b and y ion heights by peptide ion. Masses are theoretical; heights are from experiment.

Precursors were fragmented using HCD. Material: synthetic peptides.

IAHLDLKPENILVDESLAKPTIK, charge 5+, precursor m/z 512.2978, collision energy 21
147.113(0.01) (y1)
185.128(0.01) (b2)
322.187(0.01) (b3)
329.218(0.01) (y6^2)
367.877(0.01) (y10^3)
377.877(0.02) (b10^3)
385.760(0.01) (y7^2)
400.899(0.05) (y11^3)
415.571(0.02) (b11^3)
429.276(0.02) (y8^2)
435.271(0.01) (b4)
438.594(0.04) (y12^3)
453.266(0.02) (b12^3)
458.297(0.01) (y4)
476.289(0.01) (y13^3)
486.289(0.01) (b13^3)
493.798(0.04) (y9^2)
509.290(0.02) (b9^2)
550.298(0.03) (b5)
551.311(0.25) (y10^2)
557.317(0.01) (y15^3)
566.311(0.30) (b10^2)
586.392(0.01) (y5)
589.668(0.01) (y16^3)
600.845(1.00) (y11^2)
622.854(0.61) (b11^2)
657.387(0.26) (y12^2)
663.382(0.03) (b6)
670.061(0.01) (y18^3)
679.396(0.08) (b12^2)
713.929(0.01) (y13^2)
728.930(0.01) (b13^2)
746.098(0.01) (y20^3)
770.513(0.01) (y7)
786.443(0.01) (b14^2)
791.477(0.01) (b7)
857.545(0.01) (y8)
986.588(0.01) (y9)
1017.573(0.01) (b9)
1101.615(0.01) (y10)
1131.616(0.01) (b10)

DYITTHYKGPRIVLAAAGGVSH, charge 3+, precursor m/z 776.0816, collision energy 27
156.077(1.00) (y1)
243.109(0.54) (y2)
279.098(0.29) (b2)
392.182(0.13) (b3)
456.220(0.06) (y5)
493.229(0.08) (b4)
624.365(0.05) (y13^2)
652.875(0.23) (y14^2)
716.923(0.10) (y15^2)
731.336(0.05) (b6)
772.915(0.04) (b13^2)
782.416(0.04) (y9)
798.454(0.18) (y16^2)
866.984(0.28) (y17^2)
900.494(0.09) (b16^2)
917.508(0.19) (y18^2)
936.012(0.10) (b17^2)
964.523(0.05) (b18^2)
968.032(0.42) (y19^2)
993.034(0.24) (b19^2)
1024.574(0.13) (y20^2)
1042.568(0.33) (b20^2)
1086.084(0.37) (b21^2)

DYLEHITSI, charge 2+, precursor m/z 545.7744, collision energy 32
110.071(0.40) (H immonium)
132.102(1.00) (y1)
219.134(0.53) (y2)
279.098(0.44) (b2)
658.283(0.66) (b5)
771.367(0.37) (b6)
812.451(0.25) (y7)
872.415(0.36) (b7)

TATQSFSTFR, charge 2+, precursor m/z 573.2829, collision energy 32
173.092(0.38) (b2)
175.119(0.07) (y1)
274.140(0.07) (b3)
322.187(0.05) (y2)
329.171(0.01) (y5^2)
402.198(0.01) (b4)
423.235(0.08) (y3)
436.717(0.02) (y7^2)
487.241(0.03) (y8^2)
489.230(0.02) (b5)
510.267(0.30) (y4)
657.336(0.34) (y5)
744.367(1.00) (y6)
872.426(0.34) (y7)
973.474(0.39) (y8)
1044.511(0.03) (y9)

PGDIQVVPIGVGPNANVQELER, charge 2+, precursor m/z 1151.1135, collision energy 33
155.081(0.02) (b2)
175.119(0.05) (y1)
270.108(0.25) (b3)
383.193(0.17) (b4)
511.251(0.34) (b5)
546.288(0.03) (y4)
610.320(0.45) (b6)
674.347(0.02) (y5)
709.388(0.19) (b7)
796.923(0.04) (y15^2)
806.441(0.02) (b8)
887.458(0.03) (y7)
1169.591(0.06) (y10)
1226.612(0.18) (y11)
1325.681(0.03) (y12)
1382.702(0.18) (y13)
1495.786(0.03) (y14)
1592.839(1.00) (y15)
1691.907(0.15) (y16)
1790.976(0.03) (y17)

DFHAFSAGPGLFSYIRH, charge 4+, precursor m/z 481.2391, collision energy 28
156.077(0.19) (y1)
213.135(0.01) (y3^2)
263.103(0.01) (b2)
294.666(0.03) (y4^2)
309.637(0.01) (b5^2)
312.178(0.11) (y2)
338.182(0.03) (y5^2)
353.153(0.03) (b6^2)
363.866(1.00) (y9^3)
382.873(0.19) (y10^3)
388.672(0.03) (b7^2)
400.162(0.15) (b3)
411.716(0.18) (y6^2)
417.182(0.02) (b8^2)
425.262(0.16) (y3)
468.259(0.10) (y7^2)
471.199(0.20) (b4)
494.220(0.02) (b10^2)
496.769(0.41) (y8^2)
545.296(0.70) (y9^2)
553.951(0.01) (y15^3)
573.806(0.41) (y10^2)
588.325(0.14) (y4)
609.325(0.07) (y11^2)
618.267(0.14) (b5)
652.841(0.03) (y12^2)
675.357(0.33) (y5)
705.299(0.18) (b6)
776.336(0.04) (b7)
822.426(0.29) (y6)
833.358(0.14) (b8)
935.510(0.06) (y7)
987.432(0.02) (b10)
992.531(0.08) (y8)

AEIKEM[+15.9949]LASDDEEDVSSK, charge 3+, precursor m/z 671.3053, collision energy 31
147.113(0.10) (y1)
201.087(0.68) (b2)
234.145(0.16) (y2)
314.171(0.11) (b3)
321.177(0.53) (y3)
359.676(0.28) (b6^2)
416.218(0.16) (b7^2)
420.245(0.29) (y4)
451.736(0.04) (b8^2)
535.272(0.29) (y5)
571.309(0.05) (b5)
664.315(0.36) (y6)
718.344(0.67) (b6)
793.357(0.31) (y7)
831.428(0.50) (b7)
849.872(0.09) (y15^2)
902.465(0.12) (b8)
906.414(0.20) (y16^2)
908.384(0.46) (y8)
1023.411(0.37) (y9)
1110.443(1.00) (y10)
1181.480(0.17) (y11)